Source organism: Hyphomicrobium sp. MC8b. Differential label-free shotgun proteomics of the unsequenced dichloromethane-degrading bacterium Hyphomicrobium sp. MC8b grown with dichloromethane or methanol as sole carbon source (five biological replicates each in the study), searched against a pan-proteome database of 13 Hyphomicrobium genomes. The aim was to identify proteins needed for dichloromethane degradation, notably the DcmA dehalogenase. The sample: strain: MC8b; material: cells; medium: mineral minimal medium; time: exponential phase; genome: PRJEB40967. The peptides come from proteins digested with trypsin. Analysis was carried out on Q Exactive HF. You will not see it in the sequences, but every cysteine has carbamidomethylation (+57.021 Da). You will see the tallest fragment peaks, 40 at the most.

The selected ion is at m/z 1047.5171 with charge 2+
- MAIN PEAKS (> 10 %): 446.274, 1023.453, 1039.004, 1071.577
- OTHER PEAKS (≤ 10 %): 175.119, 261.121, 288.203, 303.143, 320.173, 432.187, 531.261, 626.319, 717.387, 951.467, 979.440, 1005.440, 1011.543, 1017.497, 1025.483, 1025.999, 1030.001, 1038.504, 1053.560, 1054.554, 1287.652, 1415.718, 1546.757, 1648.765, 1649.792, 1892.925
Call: YREVMGATDPKEAAEGTIR (prob. 99%)
Molecular formula: C88H144N26O31S | Theoretical neutral mass: 2093.0212 Da | Precursor mass error: -0.7 ppm | Measured neutral mass: 2093.020 Da | Order not fixed by the main ion series: Y1-R2, E3-V4, G6-A7, T8-D9, P10-E12, A13-E15, G16-T17
Identified fragments:
- y1, 175.119
- y2, 288.203
- b2-NH3, 303.143
- b2, 320.173
- b3-NH3, 432.187
- y4, 446.274
- b4-NH3, 531.261
- y7, 717.387
- b18-H2O^2+, 951.467
- b9-H2O, 1005.440
- b9, 1023.453
- p-H2O^2+, 1038.504
- p-NH3^2+, 1039.004
- y10-H2O, 1053.560
- y10-NH3, 1054.554
- y10, 1071.577
- y12, 1287.652
- y14, 1415.718
- y15, 1546.757
- b15, 1648.765